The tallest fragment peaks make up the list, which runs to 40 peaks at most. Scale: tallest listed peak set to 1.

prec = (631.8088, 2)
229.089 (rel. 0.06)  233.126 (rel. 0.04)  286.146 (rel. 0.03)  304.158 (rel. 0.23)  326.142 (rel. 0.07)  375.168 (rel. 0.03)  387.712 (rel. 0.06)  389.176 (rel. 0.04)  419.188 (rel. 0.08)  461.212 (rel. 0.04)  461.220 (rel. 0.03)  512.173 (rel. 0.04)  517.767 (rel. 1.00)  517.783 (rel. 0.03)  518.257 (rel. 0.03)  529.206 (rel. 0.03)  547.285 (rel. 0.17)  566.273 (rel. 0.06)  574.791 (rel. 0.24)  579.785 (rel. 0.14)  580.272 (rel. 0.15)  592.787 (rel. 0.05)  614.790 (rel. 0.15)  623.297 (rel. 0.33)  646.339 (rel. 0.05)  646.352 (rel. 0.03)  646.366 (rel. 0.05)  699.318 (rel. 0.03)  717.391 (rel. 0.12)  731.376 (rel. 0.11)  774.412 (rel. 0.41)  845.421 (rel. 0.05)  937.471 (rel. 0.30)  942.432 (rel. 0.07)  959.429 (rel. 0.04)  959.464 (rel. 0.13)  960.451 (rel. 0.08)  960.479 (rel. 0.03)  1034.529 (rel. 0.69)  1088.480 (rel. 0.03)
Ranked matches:
1. NNPYGAVKDER (prob. 99%)
Modifications: none
Molecular formula: C53H83N17O19
Theoretical neutral mass: 1261.6051 Da
Matched intensity: 79%
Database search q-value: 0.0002
Source protein: Dihydromethanophenazine:CoB--CoM heterodisulfide reductase subunit D (NEF87_004857, A0ABY6HYH4)
Neutral mass: 1261.603 Da
Order not fixed by the main ion series: none
Identified fragments:
ion	m/z
y2	304.158
y3	419.188
y4	547.285
y5	646.352
y6	717.391
y7	774.412
y7^2	387.712
y8	937.471
y9	1034.529
y9^2	517.767
y10^2	574.791
b2	229.089
b3	326.142
b9	959.464
b10	1088.480
y2-18	286.146
y10-17^2	566.273
b5-17	529.206
b7-17	699.318
b9-17	942.432
precursor-17^2	623.297
internal NPY	375.168

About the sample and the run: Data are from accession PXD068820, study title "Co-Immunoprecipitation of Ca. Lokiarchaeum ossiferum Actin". Biological source: Candidatus Lokiarchaeum ossiferum. The sample: material: formaldehyde-crosslinked cell lysate; treatment: anti-Lokiactin antibody pull-down; extract: immunoprecipitation, on-bead digest. Proteins were subjected to digestion with trypsin. Data acquired on timsTOF HT.